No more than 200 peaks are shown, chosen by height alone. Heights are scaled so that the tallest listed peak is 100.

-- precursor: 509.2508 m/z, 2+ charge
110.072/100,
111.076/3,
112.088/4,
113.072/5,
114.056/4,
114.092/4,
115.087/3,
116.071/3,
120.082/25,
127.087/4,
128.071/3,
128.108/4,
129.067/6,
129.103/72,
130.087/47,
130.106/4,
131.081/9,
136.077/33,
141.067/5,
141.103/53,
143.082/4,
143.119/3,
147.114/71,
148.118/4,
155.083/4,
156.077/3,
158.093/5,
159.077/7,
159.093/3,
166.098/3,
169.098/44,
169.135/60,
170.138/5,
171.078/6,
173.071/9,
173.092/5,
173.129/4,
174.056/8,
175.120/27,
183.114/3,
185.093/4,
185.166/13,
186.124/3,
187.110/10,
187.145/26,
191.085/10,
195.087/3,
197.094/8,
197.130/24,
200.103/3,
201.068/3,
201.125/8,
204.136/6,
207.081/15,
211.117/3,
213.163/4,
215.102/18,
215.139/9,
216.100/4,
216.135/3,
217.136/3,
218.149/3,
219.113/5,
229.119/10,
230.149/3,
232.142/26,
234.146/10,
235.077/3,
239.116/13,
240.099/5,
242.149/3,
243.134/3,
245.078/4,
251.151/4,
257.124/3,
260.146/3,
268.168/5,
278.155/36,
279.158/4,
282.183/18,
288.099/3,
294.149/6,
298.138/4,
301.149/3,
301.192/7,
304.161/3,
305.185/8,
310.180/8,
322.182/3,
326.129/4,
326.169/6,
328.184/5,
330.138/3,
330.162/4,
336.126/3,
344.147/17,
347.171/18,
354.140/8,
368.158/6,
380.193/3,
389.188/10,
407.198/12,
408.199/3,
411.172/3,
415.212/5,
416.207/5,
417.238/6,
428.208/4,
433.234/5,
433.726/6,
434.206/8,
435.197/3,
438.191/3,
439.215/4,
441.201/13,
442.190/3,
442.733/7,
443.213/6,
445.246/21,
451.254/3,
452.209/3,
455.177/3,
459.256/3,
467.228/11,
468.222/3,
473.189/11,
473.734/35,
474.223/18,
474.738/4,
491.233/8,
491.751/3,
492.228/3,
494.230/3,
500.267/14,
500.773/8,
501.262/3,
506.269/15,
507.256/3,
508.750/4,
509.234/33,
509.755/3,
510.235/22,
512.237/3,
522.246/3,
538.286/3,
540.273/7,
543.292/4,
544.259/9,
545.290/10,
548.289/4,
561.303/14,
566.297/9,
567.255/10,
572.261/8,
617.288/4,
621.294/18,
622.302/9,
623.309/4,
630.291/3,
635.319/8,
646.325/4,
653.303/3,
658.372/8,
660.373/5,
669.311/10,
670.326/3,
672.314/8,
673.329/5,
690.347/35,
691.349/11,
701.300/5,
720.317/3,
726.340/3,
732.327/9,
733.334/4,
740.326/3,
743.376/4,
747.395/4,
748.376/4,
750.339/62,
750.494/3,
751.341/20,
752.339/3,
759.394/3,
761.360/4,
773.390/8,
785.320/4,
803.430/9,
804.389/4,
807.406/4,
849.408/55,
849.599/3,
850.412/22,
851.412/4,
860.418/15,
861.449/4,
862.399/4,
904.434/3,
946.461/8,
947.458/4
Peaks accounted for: 147.114 (y1), 278.155 (y2), 407.198 (y3), 506.269 (y4), 621.294 (y5), 750.339 (y6), 849.408 (y7), 946.461 (y8), 473.734 (y8^2), 169.098 (b2), 268.168 (b3), 512.237 (b5), 129.103 (y1-18), 130.087 (y1-17), 260.146 (y2-18), 389.188 (y3-18), 732.327 (y6-18), 416.207 (y7-18^2), 494.230 (b5-18), 141.103 (a2), 344.147 (internal VED), 441.201 (internal PVED), 473.189 (internal EDVE), 540.273 (internal PVEDV), 669.311 (internal PVEDVE), 130.106 (y1-18 isotope), 148.118 (y1 isotope), 279.158 (y2 isotope), 408.199 (y3 isotope), 622.302 (y5 isotope), 623.309 (y5 2nd isotope), 733.334 (y6-18 isotope), 751.341 (y6 isotope), 752.339 (y6 2nd isotope), 850.412 (y7 isotope), 851.412 (y7 2nd isotope), 947.458 (y8 isotope)
Proposed sequence: APVEDVEMK
Conf.: 0.99
PTMs: none
Formula: C43H72N10O16S
Calculated mass: 1016.4848 Da
Error: +2.2 ppm
Precursor neutral mass: 1016.487 Da
Stretches of unproven order: none

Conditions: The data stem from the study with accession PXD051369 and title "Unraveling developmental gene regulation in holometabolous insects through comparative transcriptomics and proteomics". Organism: Bombyx mori. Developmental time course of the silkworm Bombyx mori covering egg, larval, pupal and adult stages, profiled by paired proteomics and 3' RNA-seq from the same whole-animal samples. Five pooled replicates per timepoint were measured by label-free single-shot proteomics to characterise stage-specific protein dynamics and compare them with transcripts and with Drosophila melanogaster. Sample conditions: material: whole animal; time: egg, freshly laid (white); stage: egg. The digesting enzyme was trypsin. Recorded with HCD fragmentation (instrument: Orbitrap Exploris 480).